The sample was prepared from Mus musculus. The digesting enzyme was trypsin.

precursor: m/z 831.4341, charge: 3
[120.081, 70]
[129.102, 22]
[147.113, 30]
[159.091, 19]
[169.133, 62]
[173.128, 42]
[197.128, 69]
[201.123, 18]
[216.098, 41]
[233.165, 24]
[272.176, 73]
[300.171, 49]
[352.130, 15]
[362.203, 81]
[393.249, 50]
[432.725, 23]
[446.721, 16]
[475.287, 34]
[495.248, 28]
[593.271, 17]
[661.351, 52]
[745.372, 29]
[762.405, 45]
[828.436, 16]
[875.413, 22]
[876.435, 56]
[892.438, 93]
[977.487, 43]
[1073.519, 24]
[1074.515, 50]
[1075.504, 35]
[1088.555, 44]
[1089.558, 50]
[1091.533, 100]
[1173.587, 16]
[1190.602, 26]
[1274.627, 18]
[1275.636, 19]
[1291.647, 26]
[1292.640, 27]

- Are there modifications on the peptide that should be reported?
  Yes, oxidation on M5.

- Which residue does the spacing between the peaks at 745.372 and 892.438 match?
  The spacing of 147.066 matches phenylalanine (F), whose residue mass is 147.068.

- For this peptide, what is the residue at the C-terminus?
  The residue is lysine (K).

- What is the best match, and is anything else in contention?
  WILQM[Oxidation]GFPVITVNTNTGEISQK
Match confidence: 0.99

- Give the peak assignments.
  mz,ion
120.081,immonium F
129.102,y1-H2O
147.113,y1
159.091,immonium W
169.133,int(PV-CO)
173.128,int(TV-CO)
197.128,int(PV)
201.123,int(TV)
216.098,int(NT)
272.176,a2
300.171,b2
352.130,int(M[Oxidation]GF)
362.203,y3
475.287,y4
661.351,y6
745.372,b6
762.405,y7
828.436,b7-CH4SO
875.413,b7-NH3
876.435,y8
892.438,b7
977.487,y9
1073.519,y10-H2O
1074.515,y10-NH3
1088.555,b9
1089.558,b9 isotope
1091.533,y10
1190.602,y11
1274.627,y12-NH3
1275.636,y12-NH3 isotope
1291.647,y12
1292.640,y12 isotope

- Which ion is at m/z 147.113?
  That peak, m/z 147.113, is y1: the last residue (K), charge 1+.

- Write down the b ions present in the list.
  b2, b6, b7 and b9.